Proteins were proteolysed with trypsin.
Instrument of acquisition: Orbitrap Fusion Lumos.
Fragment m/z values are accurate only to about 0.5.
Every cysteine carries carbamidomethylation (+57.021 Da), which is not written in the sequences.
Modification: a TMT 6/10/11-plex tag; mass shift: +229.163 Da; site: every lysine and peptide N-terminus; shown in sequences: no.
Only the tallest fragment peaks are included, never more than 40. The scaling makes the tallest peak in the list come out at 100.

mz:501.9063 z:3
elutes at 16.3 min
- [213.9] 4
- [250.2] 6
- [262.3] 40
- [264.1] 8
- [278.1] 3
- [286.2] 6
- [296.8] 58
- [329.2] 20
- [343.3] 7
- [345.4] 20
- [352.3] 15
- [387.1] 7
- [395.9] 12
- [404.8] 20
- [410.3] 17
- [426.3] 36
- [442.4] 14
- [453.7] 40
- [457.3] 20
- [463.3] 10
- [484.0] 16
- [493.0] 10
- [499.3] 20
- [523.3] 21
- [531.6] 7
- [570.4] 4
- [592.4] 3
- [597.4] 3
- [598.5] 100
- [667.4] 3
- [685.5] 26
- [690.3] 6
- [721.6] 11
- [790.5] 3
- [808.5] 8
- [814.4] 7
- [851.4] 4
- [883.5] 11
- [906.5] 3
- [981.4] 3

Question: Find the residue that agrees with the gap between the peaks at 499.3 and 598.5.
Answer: Gap of 99.2 observed, consistent with residue mass 99.1 for valine (V).

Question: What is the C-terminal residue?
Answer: Arginine, i.e. R.

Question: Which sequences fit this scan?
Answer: DPGVSES(+79.97)PPPGR
ID confidence: confident

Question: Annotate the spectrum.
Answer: 598.5 = b4, 296.8 = y6-98(2+), 262.3 = y5(2+), 453.7 = y8(2+), 426.3 = y4, 685.5 = b5, 523.3 = y5, 329.2 = y3, 404.8 = y8-98(2+), 499.3 = b3, 345.4 = b1, 410.3 = y7(2+), 442.4 = b2 or b7-98(2+), 721.6 = y7-98, 883.5 = b7-98, 808.5 = y8-98, 814.4 = b6, 690.3 = y6, 213.9 = y4(2+), 667.4 = b5-18, 981.4 = b7, 592.4 = y6-98, 906.5 = y8

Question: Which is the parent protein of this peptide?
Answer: Pro-interleukin-16 (IL16, Q14005), residues 916 to 927.